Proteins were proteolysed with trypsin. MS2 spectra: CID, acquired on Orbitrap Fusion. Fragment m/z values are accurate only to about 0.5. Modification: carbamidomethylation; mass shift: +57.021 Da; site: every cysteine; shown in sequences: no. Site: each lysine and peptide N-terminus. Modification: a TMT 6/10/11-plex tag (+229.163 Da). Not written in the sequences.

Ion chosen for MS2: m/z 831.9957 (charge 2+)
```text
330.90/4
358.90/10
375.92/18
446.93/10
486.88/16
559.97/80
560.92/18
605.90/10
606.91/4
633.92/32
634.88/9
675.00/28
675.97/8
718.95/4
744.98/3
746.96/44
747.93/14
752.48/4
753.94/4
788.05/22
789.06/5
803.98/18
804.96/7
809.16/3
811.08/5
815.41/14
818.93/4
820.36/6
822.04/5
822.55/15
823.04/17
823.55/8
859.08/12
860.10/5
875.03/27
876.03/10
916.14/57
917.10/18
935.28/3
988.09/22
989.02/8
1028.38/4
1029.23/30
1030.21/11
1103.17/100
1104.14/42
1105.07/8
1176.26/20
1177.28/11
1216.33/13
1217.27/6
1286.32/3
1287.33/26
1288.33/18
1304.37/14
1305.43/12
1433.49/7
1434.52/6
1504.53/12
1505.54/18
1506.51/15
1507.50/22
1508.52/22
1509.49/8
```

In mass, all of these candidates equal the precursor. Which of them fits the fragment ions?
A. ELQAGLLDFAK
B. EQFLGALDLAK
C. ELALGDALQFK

It is B, EQFLGALDLAK. Matched b and y ions: 8 for A, 20 for B and 5 for C.

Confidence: confident
Peak identities: 330.90: a1, 358.90: b1, 375.92: y1, 446.93: y2, 486.88: b2, 559.97: y3, 560.92: y3 iso1, 605.90: a3, 633.92: b3, 634.88: b3 iso1, 675.00: y4, 675.97: y4 iso1, 718.95: a4, 746.96: b4, 747.93: b4 iso1, 788.05: y5, 789.06: y5 iso1, 803.98: b5, 804.96: b5 iso1, 822.55: p-18(2+), 859.08: y6, 860.10: y6 iso1, 875.03: b6, 876.03: b6 iso1, 916.14: y7, 917.10: y7 iso1, 988.09: b7, 989.02: b7 iso1, 1029.23: y8, 1030.21: y8 iso1, 1103.17: b8, 1104.14: b8 iso1, 1176.26: y9, 1177.28: y9 iso1, 1216.33: b9, 1217.27: b9 iso1, 1286.32: y10-18, 1287.33: b10, 1288.33: b10 iso1, 1304.37: y10, 1305.43: y10 iso1